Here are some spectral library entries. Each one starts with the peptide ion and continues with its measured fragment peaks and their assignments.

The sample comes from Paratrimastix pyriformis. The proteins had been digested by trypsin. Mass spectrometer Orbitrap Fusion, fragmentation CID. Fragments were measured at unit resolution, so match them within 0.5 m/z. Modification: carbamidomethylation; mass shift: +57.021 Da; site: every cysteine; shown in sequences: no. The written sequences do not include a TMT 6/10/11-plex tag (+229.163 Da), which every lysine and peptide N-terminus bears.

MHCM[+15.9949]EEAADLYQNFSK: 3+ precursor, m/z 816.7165
mz 376.30, int 0.11, ion y1
mz 417.78, int 0.04
mz 462.48, int 0.02
mz 463.26, int 0.40, ion y2
mz 464.16, int 0.04, ion y2 iso1
mz 498.23, int 0.02, ion b2
mz 499.81, int 0.03
mz 532.29, int 0.11, ion b6 2+
mz 567.73, int 0.16, ion b7 2+
mz 603.25, int 0.13, ion b8 2+
mz 603.89, int 0.03
mz 610.31, int 0.29, ion y3
mz 611.45, int 0.03, ion y3 iso1
mz 628.78, int 0.05
mz 651.77, int 0.03, ion b9-H2O 2+
mz 660.86, int 1.00, ion b9 2+
mz 685.27, int 0.03
mz 703.28, int 0.12
mz 707.27, int 0.05
mz 708.28, int 0.03
mz 716.44, int 0.03
mz 717.35, int 0.69, ion b10 2+
mz 718.87, int 0.03
mz 723.45, int 0.02
mz 724.58, int 0.48, ion y4
mz 784.80, int 0.13
mz 789.77, int 0.10, ion b11-H2O 2+
mz 795.49, int 0.04
mz 798.92, int 0.41, ion b11 2+
mz 805.00, int 0.24
mz 807.02, int 0.07
mz 807.84, int 0.03
mz 835.39, int 0.11, ion y5-NH3
mz 852.59, int 0.36, ion y5
mz 853.99, int 0.08
mz 862.69, int 0.28, ion b12 2+
mz 863.33, int 0.18
mz 911.43, int 0.04
mz 920.01, int 0.46, ion b13 2+
mz 961.45, int 0.03
mz 979.51, int 0.08
mz 980.52, int 0.03
mz 984.78, int 0.05
mz 993.52, int 0.58, ion b14 2+
mz 994.46, int 0.04
mz 998.47, int 0.05, ion y6-NH3
mz 999.41, int 0.03, ion y6-NH3 iso1
mz 1015.55, int 0.25, ion y6
mz 1016.52, int 0.05, ion y6 iso1
mz 1017.26, int 0.03
mz 1028.04, int 0.10, ion b15-H2O 2+
mz 1028.97, int 0.02
mz 1036.83, int 0.10, ion b15 2+
mz 1037.44, int 0.06
mz 1038.29, int 0.02
mz 1128.66, int 0.05, ion y7
mz 1134.65, int 0.02, ion b7
mz 1205.56, int 0.03, ion b8
mz 1226.75, int 0.02
mz 1243.69, int 0.05, ion y8
mz 1320.57, int 0.04, ion b9
mz 1321.55, int 0.02, ion b9 iso1
mz 1433.71, int 0.05, ion b10
mz 1596.73, int 0.05, ion b11
Reliability: very likely, 95%

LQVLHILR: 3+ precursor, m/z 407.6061
mz 158.19, int 0.03
mz 175.09, int 0.08, ion y1
mz 200.98, int 0.03
mz 223.11, int 0.04
mz 230.13, int 0.03
mz 234.16, int 0.02
mz 251.35, int 0.05
mz 253.62, int 0.02
mz 262.62, int 0.03
mz 269.73, int 0.42, ion y4 2+
mz 288.36, int 0.26, ion y2
mz 293.91, int 0.06
mz 308.95, int 0.02
mz 322.54, int 0.03
mz 326.20, int 0.20, ion y5 2+
mz 329.45, int 0.02
mz 342.48, int 0.04
mz 343.38, int 0.07, ion b1
mz 344.26, int 0.02
mz 346.60, int 0.03
mz 347.97, int 0.07
mz 349.24, int 0.03
mz 360.17, int 0.03
mz 361.67, int 0.03
mz 367.34, int 0.03
mz 369.28, int 0.03
mz 376.14, int 0.05
mz 377.26, int 0.03
mz 382.33, int 0.04
mz 386.23, int 0.04
mz 389.12, int 0.15
mz 389.92, int 0.04
mz 392.60, int 0.04
mz 394.78, int 0.04
mz 396.09, int 0.04
mz 396.89, int 0.07
mz 398.68, int 0.10
mz 400.20, int 0.03
mz 401.27, int 0.65, ion y3
mz 402.21, int 0.08, ion y3 iso1
mz 423.12, int 0.03
mz 465.86, int 0.02
mz 467.21, int 0.13, ion b6 2+
mz 471.17, int 0.38, ion b2
mz 472.27, int 0.08, ion b2 iso1
mz 473.20, int 0.05
mz 474.51, int 0.02
mz 489.49, int 0.04
mz 500.03, int 0.03
mz 506.24, int 0.03
mz 521.26, int 0.02
mz 523.57, int 0.02
mz 534.45, int 0.02
mz 538.33, int 1.00, ion y4
mz 539.37, int 0.19, ion y4 iso1
mz 542.33, int 0.05
mz 569.30, int 0.03
mz 570.37, int 0.70, ion b3
mz 571.32, int 0.07, ion b3 iso1
mz 614.85, int 0.02
mz 651.35, int 0.15, ion y5
mz 652.20, int 0.03, ion y5 iso1
mz 683.37, int 0.40, ion b4
mz 684.47, int 0.09, ion b4 iso1
Reliability: near certain, 99%

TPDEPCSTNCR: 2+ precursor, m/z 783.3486
mz 230.28, int 0.07
mz 259.53, int 0.03
mz 287.25, int 0.07
mz 303.31, int 0.08, ion a1
mz 331.26, int 0.30, ion b1
mz 471.27, int 0.03
mz 499.65, int 0.04
mz 525.22, int 0.05
mz 542.68, int 0.10
mz 543.36, int 0.86, ion b3
mz 550.21, int 0.03, ion y4
mz 618.28, int 0.03, ion y10 2+
mz 637.22, int 0.06, ion y5
mz 644.56, int 0.05
mz 672.33, int 0.36, ion b4
mz 673.22, int 0.03, ion b4 iso1
mz 677.06, int 0.02
mz 703.29, int 0.07
mz 713.25, int 0.03
mz 717.32, int 0.04
mz 723.08, int 0.02
mz 725.14, int 0.02
mz 726.18, int 0.08
mz 729.86, int 0.18
mz 734.09, int 0.03
mz 734.94, int 0.03
mz 735.58, int 0.04
mz 737.90, int 0.16
mz 741.60, int 0.05
mz 743.09, int 0.04
mz 744.85, int 0.07
mz 746.76, int 0.02
mz 751.30, int 0.19, ion b5-H2O
mz 752.32, int 0.09, ion b5-H2O iso1
mz 755.39, int 0.04
mz 761.47, int 0.26
mz 762.39, int 0.03
mz 765.34, int 0.10
mz 769.05, int 0.03
mz 774.34, int 0.41, ion precursor-H2O 2+
mz 775.13, int 0.08
mz 775.77, int 0.04
mz 877.29, int 0.06, ion y7-NH3
mz 894.33, int 0.54, ion y7
mz 895.68, int 0.02
mz 911.38, int 0.03, ion b6-H2O
mz 929.43, int 0.04, ion b6
mz 1005.37, int 0.08, ion y8-H2O
mz 1006.21, int 0.03, ion y8-H2O iso1
mz 1023.49, int 1.00, ion y8
mz 1024.67, int 0.04, ion y8 iso1
mz 1025.65, int 0.03
mz 1114.24, int 0.02
mz 1117.47, int 0.03, ion b8
mz 1217.46, int 0.02, ion y10-H2O
mz 1235.69, int 0.88, ion y10
mz 1336.62, int 0.03
mz 1375.47, int 0.05
mz 1391.50, int 0.04, ion b10
mz 1407.59, int 0.08
mz 1408.55, int 0.09
mz 1409.87, int 0.05
mz 1410.72, int 0.02
mz 1411.69, int 0.09
Reliability: near certain, 99%

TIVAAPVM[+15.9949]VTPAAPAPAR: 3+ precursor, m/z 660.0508
mz 240.18, int 0.06
mz 343.24, int 0.07, ion y3
mz 344.19, int 0.11
mz 375.74, int 0.26, ion y8 2+
mz 376.39, int 0.09
mz 391.73, int 0.03
mz 426.41, int 0.14, ion y9 2+
mz 441.25, int 0.05
mz 443.28, int 0.04
mz 444.47, int 0.04
mz 511.26, int 0.37, ion y5
mz 512.27, int 0.10, ion y5 iso1
mz 515.10, int 0.36
mz 532.30, int 0.04
mz 544.16, int 0.08
mz 545.24, int 0.03
mz 549.37, int 0.07, ion y11 2+
mz 550.32, int 0.04
mz 564.52, int 0.56, ion b9 2+
mz 569.98, int 0.06
mz 582.26, int 0.10, ion y6
mz 583.15, int 0.04, ion y6 iso1
mz 592.93, int 0.06
mz 601.07, int 0.07
mz 605.90, int 0.10, ion b10-H2O 2+
mz 614.15, int 0.04
mz 614.81, int 1.00, ion b10 2+
mz 615.59, int 0.74
mz 628.39, int 0.17
mz 632.65, int 0.06
mz 634.22, int 0.04
mz 638.30, int 0.06, ion y13-H2O 2+
mz 639.27, int 0.14
mz 642.52, int 0.04
mz 643.84, int 0.08
mz 647.58, int 0.24, ion y13 2+
mz 648.60, int 0.11
mz 649.39, int 0.04
mz 651.38, int 0.06
mz 654.25, int 0.06
mz 685.41, int 0.39, ion b5
mz 686.38, int 0.13, ion b5 iso1
mz 699.09, int 0.12, ion b12 2+
mz 702.31, int 0.04
mz 703.12, int 0.04
mz 734.21, int 0.14, ion b13 2+
mz 734.98, int 0.16
mz 750.33, int 0.91, ion y8
mz 751.38, int 0.44, ion y8 iso1
mz 752.60, int 0.06
mz 760.84, int 0.04
mz 797.60, int 0.04
mz 809.53, int 0.04, ion b15-H2O 2+
mz 827.73, int 0.04
mz 851.40, int 0.14, ion y9
mz 852.42, int 0.10, ion y9 iso1
mz 881.51, int 0.09, ion b7
mz 882.58, int 0.05, ion b7 iso1
mz 912.52, int 0.04
mz 950.50, int 0.06, ion y10
mz 1028.67, int 0.05, ion b8
mz 1127.68, int 0.05, ion b9
mz 1228.77, int 0.10, ion b10
mz 1229.82, int 0.12
Reliability: near certain, 99%

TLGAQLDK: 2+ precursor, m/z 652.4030
mz 230.25, int 0.19
mz 248.12, int 0.03
mz 287.27, int 0.04
mz 303.26, int 0.05, ion a1
mz 331.24, int 0.21, ion b1
mz 366.46, int 0.04
mz 376.30, int 0.87, ion y1
mz 377.16, int 0.05, ion y1 iso1
mz 416.32, int 0.05, ion a2
mz 426.10, int 0.04
mz 433.32, int 0.10
mz 444.25, int 0.18, ion b2
mz 470.76, int 0.04
mz 473.14, int 0.03
mz 491.31, int 0.14, ion y2
mz 501.34, int 0.13, ion b3
mz 520.45, int 0.03
mz 543.55, int 0.04
mz 544.46, int 0.04, ion a4
mz 554.42, int 0.03, ion b4-H2O
mz 560.24, int 0.04
mz 572.31, int 0.14, ion b4
mz 573.52, int 0.06
mz 575.14, int 0.03
mz 579.71, int 0.05
mz 580.56, int 0.03
mz 604.29, int 0.14, ion y3
mz 612.68, int 0.07
mz 616.39, int 0.05
mz 620.36, int 0.13
mz 627.30, int 0.04
mz 630.31, int 0.21
mz 631.70, int 0.03
mz 634.45, int 0.07
mz 636.24, int 0.03
mz 636.97, int 0.04
mz 639.67, int 0.84
mz 640.71, int 0.06
mz 643.41, int 0.60, ion precursor-H2O 2+
mz 644.78, int 0.03
mz 692.91, int 0.07
mz 693.59, int 0.17
mz 700.38, int 0.16, ion b5
mz 714.30, int 0.10
mz 731.35, int 0.05
mz 732.36, int 0.16, ion y4
mz 733.34, int 0.04, ion y4 iso1
mz 803.47, int 0.13, ion y5
mz 813.55, int 0.17, ion b6
mz 860.45, int 0.39, ion y6
mz 871.49, int 0.09
mz 928.55, int 1.00, ion b7
mz 929.90, int 0.08
mz 946.62, int 0.07
mz 973.60, int 0.22, ion y7
mz 975.58, int 0.03
mz 1074.59, int 0.13
mz 1110.66, int 0.03
mz 1128.64, int 0.06
mz 1145.71, int 0.31
mz 1146.86, int 0.36
mz 1148.63, int 0.09
mz 1149.63, int 0.11
mz 1150.33, int 0.03
Reliability: near certain, 99%